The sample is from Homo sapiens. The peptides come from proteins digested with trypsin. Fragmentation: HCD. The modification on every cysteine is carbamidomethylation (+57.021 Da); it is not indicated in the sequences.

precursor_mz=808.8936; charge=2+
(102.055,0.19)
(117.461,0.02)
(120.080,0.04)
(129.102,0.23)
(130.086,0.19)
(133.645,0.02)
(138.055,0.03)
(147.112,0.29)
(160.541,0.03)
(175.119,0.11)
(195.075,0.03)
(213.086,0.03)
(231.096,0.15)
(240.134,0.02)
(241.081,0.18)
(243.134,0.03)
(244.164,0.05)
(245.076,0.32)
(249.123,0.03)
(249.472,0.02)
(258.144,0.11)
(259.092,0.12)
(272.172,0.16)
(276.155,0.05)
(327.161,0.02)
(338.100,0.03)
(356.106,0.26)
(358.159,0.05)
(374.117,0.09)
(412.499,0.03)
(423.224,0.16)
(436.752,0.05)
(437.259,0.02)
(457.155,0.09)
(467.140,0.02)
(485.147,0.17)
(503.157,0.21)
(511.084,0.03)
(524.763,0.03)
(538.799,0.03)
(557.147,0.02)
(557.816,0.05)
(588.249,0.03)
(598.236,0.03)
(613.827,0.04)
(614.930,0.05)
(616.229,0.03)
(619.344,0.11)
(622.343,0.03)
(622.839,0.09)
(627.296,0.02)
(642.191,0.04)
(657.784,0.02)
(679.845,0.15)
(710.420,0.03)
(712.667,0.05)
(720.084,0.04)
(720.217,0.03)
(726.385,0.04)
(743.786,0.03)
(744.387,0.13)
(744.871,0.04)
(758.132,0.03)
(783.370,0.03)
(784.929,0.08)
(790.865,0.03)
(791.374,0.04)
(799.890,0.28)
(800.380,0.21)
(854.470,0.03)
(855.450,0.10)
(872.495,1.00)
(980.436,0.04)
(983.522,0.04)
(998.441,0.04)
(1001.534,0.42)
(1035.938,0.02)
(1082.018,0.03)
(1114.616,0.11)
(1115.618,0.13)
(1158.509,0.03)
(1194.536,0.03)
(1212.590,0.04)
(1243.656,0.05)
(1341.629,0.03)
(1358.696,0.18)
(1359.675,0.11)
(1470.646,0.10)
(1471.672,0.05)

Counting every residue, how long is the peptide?
Length: 13 residues.

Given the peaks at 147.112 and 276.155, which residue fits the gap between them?
It works out to 129.043, which fits glutamate (E) (residue mass 129.043).

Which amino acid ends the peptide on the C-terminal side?
Residue: lysine (K).

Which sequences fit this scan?
EEDEIEPRPVFEK
Posterior probability: 99%

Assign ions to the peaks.
  147.112 y1+
  276.155 y2+
  423.224 y3+
  619.344 y5+
  872.495 y7+
  436.752 y7++
  1001.534 y8+
  1114.616 y9+
  557.816 y9++
  1243.656 y10+
  622.343 y10++
  1358.696 y11+
  679.845 y11++
  744.387 y12++
  259.092 b2+
  374.117 b3+
  503.157 b4+
  998.441 b8+
  1341.629 b11+
  1470.646 b12+
  129.102 y1-H2O+
  130.086 y1-NH3+
  258.144 y2-H2O+
  983.522 y8-H2O+
  613.827 y10-NH3++
  241.081 b2-H2O+
  356.106 b3-H2O+
  485.147 b4-H2O+
  598.236 b5-H2O+
  980.436 b8-H2O+
  102.055 a1+
  231.096 a2+
  799.890 prec-H2O++
  800.380 prec-NH3++
  243.134 int EI
  245.076 int ED
  358.159 int DEI
  120.080 imm F
  1115.618 y9+ 13C